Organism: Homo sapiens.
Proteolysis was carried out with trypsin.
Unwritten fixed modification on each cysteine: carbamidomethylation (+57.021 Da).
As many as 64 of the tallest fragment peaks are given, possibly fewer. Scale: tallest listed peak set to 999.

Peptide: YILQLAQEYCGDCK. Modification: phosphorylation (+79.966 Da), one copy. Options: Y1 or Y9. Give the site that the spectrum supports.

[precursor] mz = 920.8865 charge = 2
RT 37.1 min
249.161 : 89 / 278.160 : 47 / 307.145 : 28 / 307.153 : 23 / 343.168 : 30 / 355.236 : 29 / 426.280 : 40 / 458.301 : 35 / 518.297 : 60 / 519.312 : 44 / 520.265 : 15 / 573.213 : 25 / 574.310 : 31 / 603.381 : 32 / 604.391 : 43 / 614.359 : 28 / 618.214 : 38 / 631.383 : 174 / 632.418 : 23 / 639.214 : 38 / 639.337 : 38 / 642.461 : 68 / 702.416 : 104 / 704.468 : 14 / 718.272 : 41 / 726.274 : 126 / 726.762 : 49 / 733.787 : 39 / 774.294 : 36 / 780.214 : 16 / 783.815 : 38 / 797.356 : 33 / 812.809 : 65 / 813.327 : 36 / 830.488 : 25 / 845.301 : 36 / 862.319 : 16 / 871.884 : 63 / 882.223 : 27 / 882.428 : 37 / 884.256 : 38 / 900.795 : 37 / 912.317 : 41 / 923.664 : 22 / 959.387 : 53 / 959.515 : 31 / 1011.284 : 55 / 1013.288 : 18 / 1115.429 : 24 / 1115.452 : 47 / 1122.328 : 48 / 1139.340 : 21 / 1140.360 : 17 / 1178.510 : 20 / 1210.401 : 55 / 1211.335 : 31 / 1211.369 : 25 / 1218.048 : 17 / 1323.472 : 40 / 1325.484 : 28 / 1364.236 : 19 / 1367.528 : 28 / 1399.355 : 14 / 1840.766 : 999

b5 at 631.383, b6 at 702.416 and y11++ at 726.274 will fit Y9 but will not fit Y1. The site is Y9, that is, YILQLAQEY[Phospho]CGDCK.

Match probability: 0.99
Peak assignments:
1840.766 → p
631.383 → b5
726.274 → y11++
702.416 → b6
249.161 → a2
871.884 → p-H3PO4++
518.297 → b4
1210.401 → y9
1011.284 → y7
1122.328 → y8-NH3
1323.472 → y10
639.214 → y5
774.294 → y12-NH3++
603.381 → a5
959.515 → b8
355.236 → int(ILQ)
614.359 → b5-NH3
307.145 → y2
830.488 → b7
1139.340 → y8